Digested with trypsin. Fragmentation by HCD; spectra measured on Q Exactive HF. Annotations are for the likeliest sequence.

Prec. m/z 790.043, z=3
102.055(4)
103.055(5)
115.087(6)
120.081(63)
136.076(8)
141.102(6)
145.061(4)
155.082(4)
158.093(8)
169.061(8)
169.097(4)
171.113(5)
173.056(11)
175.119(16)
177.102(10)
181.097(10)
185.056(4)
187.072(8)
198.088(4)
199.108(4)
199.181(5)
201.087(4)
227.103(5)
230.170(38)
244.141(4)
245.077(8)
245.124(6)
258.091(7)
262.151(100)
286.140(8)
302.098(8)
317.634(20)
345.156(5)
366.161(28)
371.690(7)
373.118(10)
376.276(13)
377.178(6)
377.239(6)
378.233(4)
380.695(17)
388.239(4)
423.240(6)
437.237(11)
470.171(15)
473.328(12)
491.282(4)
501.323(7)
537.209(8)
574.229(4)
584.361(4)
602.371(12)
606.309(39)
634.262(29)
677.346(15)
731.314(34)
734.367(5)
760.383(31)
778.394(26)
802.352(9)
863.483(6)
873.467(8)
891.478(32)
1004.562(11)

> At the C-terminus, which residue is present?
Arginine, symbol R.

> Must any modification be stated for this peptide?
Yes, namely a TMT 6/10/11-plex tag on the N-terminus and carbamidomethylation on C18.

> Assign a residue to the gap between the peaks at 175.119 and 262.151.
The interval measures 87.032 and matches serine (S), residue mass 87.032.

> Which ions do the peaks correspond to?
175.119  y1
262.151  y2
377.178  y3
537.209  y4
634.262  y5
317.634  y5++
731.314  y6
366.161  y6++
802.352  y7
377.239  b1
491.282  b3
606.309  b4
677.346  b5
778.394  b6
891.478  b7
1004.562  b8
158.093  y1-NH3
244.141  y2-H2O
245.124  y2-NH3
760.383  b6-H2O
873.467  b7-H2O
863.483  a7
141.102  internal AP-CO
145.061  internal GD-CO
169.097  internal AP
171.113  internal IG
173.056  internal GD
187.072  internal DA
245.077  internal DE
258.091  internal PC(cam)
286.140  internal IGD
302.098  internal GDE
373.118  internal PC(cam)D
470.171  internal PPC(cam)D
102.055  imm(E)
120.081  imm(F)
230.170  whole tag

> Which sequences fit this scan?
(tmt)-FGGDATLIGDEGGFAPPC(cam)DSR [very strong]

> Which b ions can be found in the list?
b1, b3, b4, b5, b6, b7 and b8.

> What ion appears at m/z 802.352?
The peak at m/z 802.352 is assigned to y7, which represents the last 7 residues (APPCDSR), charge 1+.